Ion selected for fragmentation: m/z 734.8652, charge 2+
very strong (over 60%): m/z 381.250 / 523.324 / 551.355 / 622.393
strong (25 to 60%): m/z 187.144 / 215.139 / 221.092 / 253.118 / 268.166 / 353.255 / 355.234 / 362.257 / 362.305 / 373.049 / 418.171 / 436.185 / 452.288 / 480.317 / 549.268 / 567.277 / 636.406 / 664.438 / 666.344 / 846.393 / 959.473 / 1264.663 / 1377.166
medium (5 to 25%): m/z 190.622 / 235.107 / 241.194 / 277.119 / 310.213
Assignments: 253.118 is y(2) +YA, 215.139 is b(2) +TI, 846.393 is b(7), 959.473 is b(8) +I, 235.107 is y(2)-H2O, 187.144 is a(2)
Assignment: TIEEMLEIISGYA
Estimated confidence: very likely, 90%
Error: -0.6 ppm | Intensity explained: 18% | Taxon: Saccharomyces cerevisiae | Observed mass: 1467.716 Da

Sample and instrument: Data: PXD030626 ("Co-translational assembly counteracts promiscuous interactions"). In terms of species, the sample is from Saccharomyces cerevisiae. Experimental condition: material: affinity pull-down eluate. Protein digestion was performed with trypsin. The experiment used Orbitrap Fusion Lumos as its mass spectrometer. Peaks come from MaxQuant's processed lists, in which most multiply charged fragments are given as 1+.